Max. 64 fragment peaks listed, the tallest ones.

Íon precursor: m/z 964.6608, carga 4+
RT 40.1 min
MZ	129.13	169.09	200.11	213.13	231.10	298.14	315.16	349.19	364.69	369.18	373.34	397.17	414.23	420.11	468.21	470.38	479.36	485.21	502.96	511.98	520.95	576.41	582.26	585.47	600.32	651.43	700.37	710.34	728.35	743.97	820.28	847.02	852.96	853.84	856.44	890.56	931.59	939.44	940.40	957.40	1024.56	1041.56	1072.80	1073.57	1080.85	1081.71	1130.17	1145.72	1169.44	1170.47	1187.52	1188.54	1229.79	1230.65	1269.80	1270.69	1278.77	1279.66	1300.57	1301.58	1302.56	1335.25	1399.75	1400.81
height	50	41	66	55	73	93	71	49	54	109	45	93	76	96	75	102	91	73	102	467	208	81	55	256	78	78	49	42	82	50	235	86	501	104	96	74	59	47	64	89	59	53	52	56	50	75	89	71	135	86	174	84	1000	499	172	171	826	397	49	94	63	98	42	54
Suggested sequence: QADVADQQTTELPAENGETENQSPAS[Phospho]EEEKEAKSD
Probability: 50%
Lower-ranked matches: QADVADQQTTELPAENGETENQS[Phospho]PASEEEKEAKSD (20%); QADVADQQTTELPAENGETENQSPASEEEKEAKS[Phospho]D (15%)
The fragments leave the site open.
From protein: Non-histone chromosomal protein HMG-14 (Hmgn1, P18608); Protein positions: 62-96; Organism: Mus musculus
Fragment matches, taking the likeliest candidate: y3 349.19; y4 420.11; y13++ 743.97; y19++ 1072.80; y20++ 1130.17; y23++ 1278.77; y23+++ 852.96; y24++ 1335.25; y24+++ 890.56; b2 200.11; b3 315.16; b4 414.23; b5 485.21; b6 600.32; b7 728.35; b8 856.44; b9 957.40; b9++ 479.36; b11 1187.52; b12 1300.57; y12-H3PO4 1301.58; y12-H3PO4++ 651.43; y21-H3PO4++ 1145.72; b3-NH3 298.14; b4-NH3 397.17; b6-H2O 582.26; b7-H2O 710.34; b9-H2O 939.44; b10-NH3 1041.56; b11-H2O 1169.44; y23-H3PO4+++ or y22+++ 820.28; b11-H2O 13C 1170.47; b11 13C 1188.54

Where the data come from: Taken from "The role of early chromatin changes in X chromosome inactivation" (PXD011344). Organism(s): Mus musculus. Digested with trypsin. The instrument in this experiment was Orbitrap Fusion; ions were fragmented by HCD. The fragment scans are low resolution (about ±0.5 m/z).